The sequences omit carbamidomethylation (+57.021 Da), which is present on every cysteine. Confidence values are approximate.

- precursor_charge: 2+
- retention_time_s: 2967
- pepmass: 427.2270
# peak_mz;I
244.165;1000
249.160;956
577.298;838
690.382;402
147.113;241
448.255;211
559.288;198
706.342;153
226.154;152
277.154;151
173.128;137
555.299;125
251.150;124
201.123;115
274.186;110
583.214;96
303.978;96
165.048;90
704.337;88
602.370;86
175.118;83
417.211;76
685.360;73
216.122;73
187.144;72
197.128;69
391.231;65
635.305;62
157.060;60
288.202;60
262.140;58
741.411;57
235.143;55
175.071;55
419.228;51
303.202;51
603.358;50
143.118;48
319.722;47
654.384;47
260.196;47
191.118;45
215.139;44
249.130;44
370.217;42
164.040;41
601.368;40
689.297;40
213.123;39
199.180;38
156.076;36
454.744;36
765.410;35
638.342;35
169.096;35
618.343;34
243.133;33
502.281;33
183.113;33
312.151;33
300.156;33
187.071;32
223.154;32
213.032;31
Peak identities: y1 = 147.113, y2 = 244.165, y3 = 391.231, y4 = 448.255, y5 = 577.298, y6 = 690.382, b2 = 277.154, y2-H2O = 226.154, y5-H2O = 559.288, a2 = 249.160, int. EG = 187.071, int. LE-CO = 215.139, int. LE = 243.133, int. LEG = 300.156
Proposed sequence: YLEGFPK (99%)
Mods: none; Molecular formula: C42H60N8O11; Matched intensity: 58%; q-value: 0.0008; Protein: Small ribosomal subunit protein mS31 (MRPS31, P82925); Residues: 328-334; Precursor neutral mass: 852.439 Da

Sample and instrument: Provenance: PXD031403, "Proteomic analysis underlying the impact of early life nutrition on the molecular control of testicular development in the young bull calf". This sample is of Bos taurus origin. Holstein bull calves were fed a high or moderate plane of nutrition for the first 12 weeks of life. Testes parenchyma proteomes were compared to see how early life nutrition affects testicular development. The sample: material: testes parenchyma. Proteins were subjected to digestion with trypsin. These are HCD spectra acquired on Q Exactive.